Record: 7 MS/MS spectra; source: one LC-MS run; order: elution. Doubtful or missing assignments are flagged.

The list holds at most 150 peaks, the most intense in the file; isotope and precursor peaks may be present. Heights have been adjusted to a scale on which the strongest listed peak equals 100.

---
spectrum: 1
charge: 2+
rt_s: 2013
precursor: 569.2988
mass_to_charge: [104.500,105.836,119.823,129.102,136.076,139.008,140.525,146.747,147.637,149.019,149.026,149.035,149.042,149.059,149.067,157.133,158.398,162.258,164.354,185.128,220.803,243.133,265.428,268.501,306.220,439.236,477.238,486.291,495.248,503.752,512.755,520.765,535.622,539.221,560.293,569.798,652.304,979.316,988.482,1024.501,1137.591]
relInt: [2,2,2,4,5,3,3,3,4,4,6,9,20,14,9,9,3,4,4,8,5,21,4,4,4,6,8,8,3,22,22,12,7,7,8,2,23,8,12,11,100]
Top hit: unknown

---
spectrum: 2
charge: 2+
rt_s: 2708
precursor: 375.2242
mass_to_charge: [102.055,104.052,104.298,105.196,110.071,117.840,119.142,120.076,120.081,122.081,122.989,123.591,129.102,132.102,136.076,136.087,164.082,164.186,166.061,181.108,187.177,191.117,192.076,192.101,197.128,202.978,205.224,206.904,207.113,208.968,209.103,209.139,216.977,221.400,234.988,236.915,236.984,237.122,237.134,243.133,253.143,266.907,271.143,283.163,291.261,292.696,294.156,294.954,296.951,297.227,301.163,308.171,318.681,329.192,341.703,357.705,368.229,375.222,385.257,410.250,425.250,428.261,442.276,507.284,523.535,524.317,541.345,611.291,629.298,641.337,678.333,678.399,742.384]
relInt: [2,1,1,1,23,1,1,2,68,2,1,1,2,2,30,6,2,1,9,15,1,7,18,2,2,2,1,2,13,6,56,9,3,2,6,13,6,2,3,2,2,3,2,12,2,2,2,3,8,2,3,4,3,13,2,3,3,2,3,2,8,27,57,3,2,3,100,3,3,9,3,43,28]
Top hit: no confident match

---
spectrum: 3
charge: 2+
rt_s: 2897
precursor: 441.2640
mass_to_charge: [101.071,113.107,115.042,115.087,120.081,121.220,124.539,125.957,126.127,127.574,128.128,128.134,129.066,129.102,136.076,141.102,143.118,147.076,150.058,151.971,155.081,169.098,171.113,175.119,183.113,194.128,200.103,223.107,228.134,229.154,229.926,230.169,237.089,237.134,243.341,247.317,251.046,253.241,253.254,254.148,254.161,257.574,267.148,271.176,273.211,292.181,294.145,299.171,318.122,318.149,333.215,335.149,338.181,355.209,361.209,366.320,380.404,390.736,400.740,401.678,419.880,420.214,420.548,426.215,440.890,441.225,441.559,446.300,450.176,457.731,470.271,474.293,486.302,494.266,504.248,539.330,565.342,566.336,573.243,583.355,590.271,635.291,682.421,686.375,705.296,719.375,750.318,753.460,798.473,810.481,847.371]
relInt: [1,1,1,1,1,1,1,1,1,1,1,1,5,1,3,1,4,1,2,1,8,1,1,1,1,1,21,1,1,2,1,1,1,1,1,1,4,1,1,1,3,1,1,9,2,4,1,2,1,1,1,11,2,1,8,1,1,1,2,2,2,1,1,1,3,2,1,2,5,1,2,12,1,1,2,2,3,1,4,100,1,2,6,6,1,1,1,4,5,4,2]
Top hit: AGAVPRTPL 0.95
Fragment assignments:
| m/z | ion |
|---|---|
| 101.07 | a2 |
| 129.07 | b2 |
| 143.12 | int(AV-CO) |
| 171.11 | int(AV) |
| 200.10 | b3 |
| 228.13 | int(GAV) |
| 229.15 | y2 |
| 254.16 | int(PR) |
| 271.18 | a4 |
| 292.18 | y5++ |
| 299.17 | b4 |
| 355.21 | int(PRT) |
| 486.30 | y4 |
| 565.34 | y5-H2O |
| 583.36 | y5 |
| 682.42 | y6 |
| 753.46 | y7 |
| 810.48 | y8 |

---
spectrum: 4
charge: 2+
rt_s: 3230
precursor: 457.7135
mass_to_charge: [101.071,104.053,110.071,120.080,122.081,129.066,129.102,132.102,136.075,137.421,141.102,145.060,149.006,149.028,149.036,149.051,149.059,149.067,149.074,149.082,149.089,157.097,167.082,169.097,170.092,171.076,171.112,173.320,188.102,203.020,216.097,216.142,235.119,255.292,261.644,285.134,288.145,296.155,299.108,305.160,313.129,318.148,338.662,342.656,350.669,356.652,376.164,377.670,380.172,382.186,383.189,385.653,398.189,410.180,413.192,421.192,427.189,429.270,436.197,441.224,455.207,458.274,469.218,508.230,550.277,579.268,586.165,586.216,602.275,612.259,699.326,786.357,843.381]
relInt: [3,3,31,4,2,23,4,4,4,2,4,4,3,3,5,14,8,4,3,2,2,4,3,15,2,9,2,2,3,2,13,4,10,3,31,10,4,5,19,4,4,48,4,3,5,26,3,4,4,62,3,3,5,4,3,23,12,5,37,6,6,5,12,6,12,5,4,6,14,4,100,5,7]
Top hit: AGSPFHPAM 0.98
Fragment assignments:
| m/z | ion |
|---|---|
| 101.07 | a2 |
| 104.05 | M immonium |
| 110.07 | H immonium |
| 120.08 | F immonium |
| 129.07 | b2 |
| 188.10 | a3 |
| 216.10 | b3 |
| 318.15 | y3 |
| 338.66 | b7-H2O++ |
| 382.19 | int(PFH) |
| 383.19 | int(PFH) iso1 |
| 413.19 | y8-H2O++ |
| 455.21 | y4 |
| 469.22 | int(SPFH) |
| 550.28 | int(PFHPA) |
| 579.27 | b6-H2O |
| 602.28 | y5 |
| 699.33 | y6 |
| 786.36 | y7 |
| 843.38 | y8 |

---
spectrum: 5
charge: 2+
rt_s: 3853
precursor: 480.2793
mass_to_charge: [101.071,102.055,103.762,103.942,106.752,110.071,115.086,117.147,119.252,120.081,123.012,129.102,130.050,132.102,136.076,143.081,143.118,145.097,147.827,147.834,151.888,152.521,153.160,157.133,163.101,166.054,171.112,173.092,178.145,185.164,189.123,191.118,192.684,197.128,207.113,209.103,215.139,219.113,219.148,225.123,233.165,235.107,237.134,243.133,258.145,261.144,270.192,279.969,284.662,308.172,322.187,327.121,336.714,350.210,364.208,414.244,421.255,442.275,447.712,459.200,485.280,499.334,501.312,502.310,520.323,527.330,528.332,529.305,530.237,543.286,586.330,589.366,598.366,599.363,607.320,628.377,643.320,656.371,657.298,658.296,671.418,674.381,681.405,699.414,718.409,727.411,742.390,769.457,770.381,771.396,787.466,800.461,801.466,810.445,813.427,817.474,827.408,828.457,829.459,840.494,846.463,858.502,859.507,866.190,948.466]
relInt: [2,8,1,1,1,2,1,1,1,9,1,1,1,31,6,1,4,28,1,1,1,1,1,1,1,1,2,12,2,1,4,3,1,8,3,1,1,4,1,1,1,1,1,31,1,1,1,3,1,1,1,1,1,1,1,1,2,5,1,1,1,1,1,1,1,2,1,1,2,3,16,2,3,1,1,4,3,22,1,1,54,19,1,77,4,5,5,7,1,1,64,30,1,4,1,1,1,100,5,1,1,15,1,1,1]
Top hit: TAIRSGLEL 0.98
Fragment assignments:
| m/z | ion |
|---|---|
| 102.06 | E immonium |
| 132.10 | y1 |
| 143.12 | int(GL-CO) |
| 145.10 | a2 |
| 171.11 | int(GL) |
| 173.09 | b2 |
| 243.13 | y2-H2O |
| 258.15 | int(SGL) |
| 261.14 | y2 |
| 270.19 | int(IR) |
| 284.66 | b6-H2O++ |
| 350.21 | b7++ |
| 414.24 | int(IRSG) |
| 442.28 | b4 |
| 501.31 | a5 |
| 502.31 | a5 iso1 |
| 529.31 | b5 |
| 586.33 | b6 |
| 656.37 | y6-H2O |
| 671.42 | a7 |
| 674.38 | y6 |
| 681.41 | b7-H2O |
| 699.41 | b7 |
| 769.46 | y7-H2O |
| 787.47 | y7 |
| 800.46 | a8 |
| 801.47 | a8 iso1 |
| 810.45 | b8-H2O |
| 828.46 | b8 |
| 829.46 | b8 iso1 |
| 840.49 | y8-H2O |
| 858.50 | y8 |
| 859.51 | y8 iso1 |
Apparently also in the isolation window: FAVIAHVGM[Oxidation], 2+, precursor 480.75. Ions: y1 166.05, b2 219.11, y4 459.20, y5 530.24, y6 643.32, y7 742.39, y8 813.43

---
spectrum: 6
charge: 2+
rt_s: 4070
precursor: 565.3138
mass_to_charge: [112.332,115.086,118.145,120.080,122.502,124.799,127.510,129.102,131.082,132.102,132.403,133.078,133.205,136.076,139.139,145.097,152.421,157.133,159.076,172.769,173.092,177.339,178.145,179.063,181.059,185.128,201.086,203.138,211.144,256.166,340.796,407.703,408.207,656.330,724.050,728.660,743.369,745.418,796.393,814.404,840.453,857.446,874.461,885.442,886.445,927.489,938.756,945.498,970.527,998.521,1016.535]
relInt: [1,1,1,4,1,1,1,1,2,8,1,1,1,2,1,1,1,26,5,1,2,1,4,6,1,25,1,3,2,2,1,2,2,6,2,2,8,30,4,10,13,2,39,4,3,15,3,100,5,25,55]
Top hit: LAAEGRLESAL 0.98
Fragment assignments:
| m/z | ion |
|---|---|
| 131.08 | int(SA-CO) |
| 132.10 | y1 |
| 157.13 | a2 |
| 159.08 | int(SA) |
| 173.09 | int(AE-CO) |
| 185.13 | b2 |
| 201.09 | int(AE) |
| 203.14 | y2 |
| 256.17 | b3 |
| 745.42 | y7 |
| 840.45 | b8 |
| 874.46 | y8 |
| 927.49 | b9 |
| 945.50 | y9 |
| 970.53 | a10 |
| 998.52 | b10 |
| 1016.54 | y10 |

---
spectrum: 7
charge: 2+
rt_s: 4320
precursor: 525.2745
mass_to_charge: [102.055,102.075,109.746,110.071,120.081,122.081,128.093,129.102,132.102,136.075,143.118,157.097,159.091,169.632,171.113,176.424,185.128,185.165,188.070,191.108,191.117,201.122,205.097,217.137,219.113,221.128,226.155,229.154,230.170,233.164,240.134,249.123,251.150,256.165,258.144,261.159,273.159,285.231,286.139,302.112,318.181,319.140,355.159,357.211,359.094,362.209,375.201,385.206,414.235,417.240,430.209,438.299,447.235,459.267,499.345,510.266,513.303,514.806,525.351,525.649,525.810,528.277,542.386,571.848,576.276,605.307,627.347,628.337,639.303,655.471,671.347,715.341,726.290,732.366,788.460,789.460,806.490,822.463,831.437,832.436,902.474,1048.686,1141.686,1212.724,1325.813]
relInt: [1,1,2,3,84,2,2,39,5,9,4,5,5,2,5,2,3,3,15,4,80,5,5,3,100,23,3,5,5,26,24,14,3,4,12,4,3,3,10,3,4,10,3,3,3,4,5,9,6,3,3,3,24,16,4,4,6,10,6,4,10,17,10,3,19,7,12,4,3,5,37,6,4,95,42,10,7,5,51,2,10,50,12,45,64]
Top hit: FAVGVEKNW 0.99
Fragment assignments:
| m/z | ion |
|---|---|
| 102.06 | E immonium |
| 120.08 | F immonium |
| 129.10 | int(VG-CO) |
| 143.12 | int(AV-CO) |
| 157.10 | int(VG) |
| 159.09 | W immonium |
| 171.11 | int(AV) |
| 191.12 | a2 |
| 205.10 | y1 |
| 219.11 | b2 |
| 240.13 | int(EK-H2O) |
| 256.17 | int(VGV) |
| 258.14 | int(EK) |
| 286.14 | int(GVE) |
| 302.11 | y2-NH3 |
| 318.18 | b3 |
| 319.14 | y2 |
| 357.21 | int(VEK) |
| 375.20 | b4 |
| 385.21 | int(VGVE) |
| 414.24 | int(GVEK) |
| 430.21 | y3-NH3 |
| 447.24 | y3 |
| 576.28 | y4 |
| 715.34 | y6-NH3 |
| 732.37 | y6 |
| 831.44 | y7 |
| 832.44 | y7 iso1 |
| 902.47 | y8 |

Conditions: The sample analysed here came from Homo sapiens. Conditions of this sample: strain: CD4.221 HLA-C*03:03 transfectant; material: B cell line cells; treatment: HIV-1 NL4-3 infection; extract: HLA class I-bound peptides (W6/32 immunoprecipitation). The spectra come from peptides that were not subjected to protease digestion. Mass spectrometer used: Orbitrap Fusion Lumos.